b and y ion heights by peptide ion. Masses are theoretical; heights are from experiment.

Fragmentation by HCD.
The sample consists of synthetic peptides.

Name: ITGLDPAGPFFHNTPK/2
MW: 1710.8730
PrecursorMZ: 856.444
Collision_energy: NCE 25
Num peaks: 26
147.113 2 y1
215.139 15 b2
244.166 15 y2
272.160 11 b3
345.213 3 y3
385.245 5 b4
459.256 4 y4
500.271 48 b5
522.767 2 y9^2
596.315 5 y5
606.812 68 y11^2
664.325 19 y12^2
668.361 10 b7
720.867 4 y13^2
725.383 8 b8
743.383 2 y6
749.378 30 y14^2
799.902 24 y15^2
987.505 17 y8
1044.526 23 y9
1115.563 8 y10
1212.616 100 y11
1327.643 25 y12
1367.674 2 b13
1468.722 8 b14
1497.749 6 y14

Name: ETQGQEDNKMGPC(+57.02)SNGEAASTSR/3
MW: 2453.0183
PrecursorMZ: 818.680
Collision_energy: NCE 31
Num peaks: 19
175.119 11 y1
450.231 29 y4
521.268 42 y5
592.305 63 y6
618.767 47 y12^2
647.278 18 y13^2
721.348 21 y7
776.846 23 y15^2
778.369 56 y8
833.867 30 y16^2
891.381 43 y17^2
892.412 48 y9
955.902 58 y18^2
979.444 50 y10
1048.442 100 y20^2
1139.475 18 y11
1236.527 29 y12
1293.549 40 y13
1424.589 21 y14

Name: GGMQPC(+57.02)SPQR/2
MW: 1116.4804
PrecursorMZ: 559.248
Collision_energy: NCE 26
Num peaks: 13
175.119 3 y1
246.091 14 b3
324.150 1 y5^2
372.677 8 y6^2
374.149 18 b4
400.230 7 y3
436.706 6 y7^2
471.202 1 b5
487.262 5 y4
631.233 1 b6
647.293 3 y5
744.346 100 y6
872.404 5 y7

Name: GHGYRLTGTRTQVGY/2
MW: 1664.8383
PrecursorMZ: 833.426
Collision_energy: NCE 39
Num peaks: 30
182.081 10 y1
195.088 100 b2
239.103 12 y2
252.109 36 b3
338.171 2 y3
415.172 5 b4
421.717 1 b8^2
466.230 1 y4
472.241 2 b9^2
550.291 8 b10^2
571.274 11 b5
600.815 9 b11^2
626.344 4 y11^2
664.845 4 b12^2
684.358 3 b6
707.875 2 y12^2
714.379 2 b13^2
723.378 4 y6
736.386 3 y13^2
742.889 5 b14^2
785.405 4 b7
804.916 1 y14^2
824.426 6 y7
842.427 3 b8
881.448 10 y8
943.474 3 b9
982.495 13 y9
1095.579 14 y10
1099.576 2 b10
1200.623 1 b11

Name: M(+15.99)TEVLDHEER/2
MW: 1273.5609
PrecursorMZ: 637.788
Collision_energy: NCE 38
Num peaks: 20
175.119 26 y1
249.090 49 b2
304.162 34 y2
343.149 5 y5^2
378.133 23 b3
399.691 8 y6^2
433.204 12 y3
449.225 9 y7^2
477.201 5 b4
513.746 2 y8^2
564.270 5 y9^2
570.263 100 y4
685.290 43 y5
705.312 2 b6
798.374 55 y6
842.371 1 b7
897.442 32 y7
971.414 1 b8
1026.485 24 y8
1127.533 8 y9

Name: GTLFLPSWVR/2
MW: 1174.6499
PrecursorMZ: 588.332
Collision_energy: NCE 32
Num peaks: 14
159.076 2 b2
175.119 4 y1
272.160 8 b3
274.187 1 y2
322.679 6 y5^2
379.221 2 y6^2
419.229 7 b4
460.267 1 y3
532.313 1 b5
547.299 3 y4
644.352 100 y5
757.436 28 y6
904.504 25 y7
1017.588 3 y8

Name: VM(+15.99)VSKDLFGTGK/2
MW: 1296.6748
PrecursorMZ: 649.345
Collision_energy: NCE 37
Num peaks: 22
147.113 59 y1
204.134 58 y2
247.111 100 b2
305.182 24 y3
346.180 15 b3
362.203 55 y4
433.212 5 b4
476.759 16 y9^2
509.272 47 y5
526.293 13 y10^2
561.307 4 b5
576.292 2 b11^2
599.810 20 y11^2
622.356 35 y6
676.333 10 b6
737.383 48 y7
789.417 4 b7
865.478 24 y8
952.510 64 y9
993.507 8 b9
1051.578 40 y10
1151.577 2 b11

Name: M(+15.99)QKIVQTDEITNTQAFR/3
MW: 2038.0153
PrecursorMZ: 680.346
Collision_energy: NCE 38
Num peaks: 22
175.119 31 y1
276.101 21 b2
322.187 13 y2
372.707 2 b6^2
393.224 22 y3
404.196 13 b3
480.745 4 b8^2
517.280 22 b4
521.283 19 y4
545.266 2 b9^2
616.349 23 b5
622.331 31 y5
736.374 46 y6
744.407 7 b6
837.421 100 y7
845.455 2 b7
950.505 25 y8
960.482 8 b8
1079.548 10 y9
1089.525 8 b9
1194.575 7 y10
1295.623 6 y11